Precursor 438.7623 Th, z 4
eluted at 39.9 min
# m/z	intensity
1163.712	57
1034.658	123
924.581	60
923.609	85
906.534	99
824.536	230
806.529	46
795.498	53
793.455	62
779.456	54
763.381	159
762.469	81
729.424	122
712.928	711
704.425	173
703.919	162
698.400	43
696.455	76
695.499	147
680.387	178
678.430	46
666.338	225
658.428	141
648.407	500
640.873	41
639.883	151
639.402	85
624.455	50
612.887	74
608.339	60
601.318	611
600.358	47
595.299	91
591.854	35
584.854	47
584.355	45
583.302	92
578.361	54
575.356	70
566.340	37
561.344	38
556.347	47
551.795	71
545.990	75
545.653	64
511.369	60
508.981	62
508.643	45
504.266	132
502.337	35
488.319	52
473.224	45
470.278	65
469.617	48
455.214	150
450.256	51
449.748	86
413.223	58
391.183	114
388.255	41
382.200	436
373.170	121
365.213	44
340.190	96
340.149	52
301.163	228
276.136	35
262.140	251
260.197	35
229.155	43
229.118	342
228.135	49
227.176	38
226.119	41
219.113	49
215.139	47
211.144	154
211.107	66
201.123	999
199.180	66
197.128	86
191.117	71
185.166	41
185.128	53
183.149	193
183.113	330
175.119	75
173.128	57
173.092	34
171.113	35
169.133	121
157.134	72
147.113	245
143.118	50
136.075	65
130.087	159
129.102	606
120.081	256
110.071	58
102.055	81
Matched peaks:
147.113,y(1) +K
262.140,y(2) +D
391.183,y(3) +E
504.266,y(4) +L
601.318,y(5) +P
301.163,y(5)²⁺
729.424,y(6) +K
365.213,y(6)²⁺
556.347,y(9)²⁺ +RIL
612.887,y(10)²⁺ +I
648.407,y(11)²⁺ +A
712.928,y(12)²⁺ +E
762.469,y(13)²⁺ +V
508.643,y(13)³⁺
229.118,b(2) +VE
129.102,y(1)-H2O
130.087,y(1)-NH3
373.170,y(3)-H2O
639.402,y(11)-H2O²⁺
703.919,y(12)-H2O²⁺
211.107,b(2)-H2O
201.123,a(2)
157.134,internal-AI-CO
183.149,internal-PL-CO
185.128,internal-AI
199.180,internal-IL-CO
211.144,internal-PL
227.176,internal-IL
455.214,internal-PLED
511.369,internal-RILK
102.055,imm. E
508.981,y(13)³⁺ M+1
704.425,y(12)-H2O²⁺ M+1
Peptide call: VEVEAIRILKPLEDK 99%
Chemical formula: C79H138N20O24; Monoisotopic mass: 1751.0193 Da; Explained intensity: 55%; Precursor neutral mass: 1751.020 Da

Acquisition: Sample conditions: run type: standard. Tandem mass spectra were obtained by HCD. No biological sample was used; the peptides were synthesised.